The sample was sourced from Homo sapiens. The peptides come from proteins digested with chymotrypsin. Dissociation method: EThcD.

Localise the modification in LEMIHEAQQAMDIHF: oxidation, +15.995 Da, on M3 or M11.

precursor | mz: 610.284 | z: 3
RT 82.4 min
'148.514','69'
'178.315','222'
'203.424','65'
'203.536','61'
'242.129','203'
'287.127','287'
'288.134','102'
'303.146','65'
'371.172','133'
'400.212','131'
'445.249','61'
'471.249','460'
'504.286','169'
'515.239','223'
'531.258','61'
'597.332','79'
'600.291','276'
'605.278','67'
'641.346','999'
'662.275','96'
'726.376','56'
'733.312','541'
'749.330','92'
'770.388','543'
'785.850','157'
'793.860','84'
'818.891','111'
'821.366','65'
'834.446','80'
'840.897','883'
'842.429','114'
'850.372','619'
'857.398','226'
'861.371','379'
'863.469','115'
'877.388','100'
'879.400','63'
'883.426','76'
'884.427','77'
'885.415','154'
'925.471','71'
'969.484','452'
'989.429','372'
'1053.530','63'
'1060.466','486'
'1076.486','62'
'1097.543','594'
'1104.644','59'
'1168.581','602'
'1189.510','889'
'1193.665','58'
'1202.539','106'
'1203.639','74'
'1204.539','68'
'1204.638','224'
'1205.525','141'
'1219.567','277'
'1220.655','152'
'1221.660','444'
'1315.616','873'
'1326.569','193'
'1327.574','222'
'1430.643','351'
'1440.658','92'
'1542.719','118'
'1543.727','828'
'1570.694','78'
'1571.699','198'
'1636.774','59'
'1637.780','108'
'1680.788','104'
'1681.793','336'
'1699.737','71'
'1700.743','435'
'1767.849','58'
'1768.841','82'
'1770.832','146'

c5 at 641.346, c9 at 1097.543 and c10 at 1168.581 can be matched with the modification on M11, but not with it on M3. Result: site M11, LEMIHEAQQAM(ox)DIHF.

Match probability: 99%
Fragment ions: [(287.127, "z2"), (288.134, "z2+H"), (303.146, "y2"), (400.212, "z3"), (504.286, "c4"), (515.239, "z4"), (531.258, "y4"), (641.346, "c5"), (662.275, "z5"), (733.312, "z6"), (749.330, "y6"), (770.388, "c6"), (785.850, "z13 2+"), (793.860, "y13 2+"), (840.897, "c14 2+"), (850.372, "z14 2+"), (861.371, "z7"), (877.388, "y7"), (969.484, "c8"), (989.429, "z8"), (1060.466, "z9"), (1076.486, "y9"), (1097.543, "c9"), (1168.581, "c10"), (1189.510, "z10"), (1205.525, "y10"), (1315.616, "c11"), (1326.569, "z11"), (1327.574, "z11+H"), (1430.643, "c12"), (1440.658, "z12+H"), (1542.719, "c13-H"), (1543.727, "c13"), (1570.694, "z13"), (1571.699, "z13+H"), (1680.788, "c14"), (1699.737, "z14"), (1700.743, "z14+H")]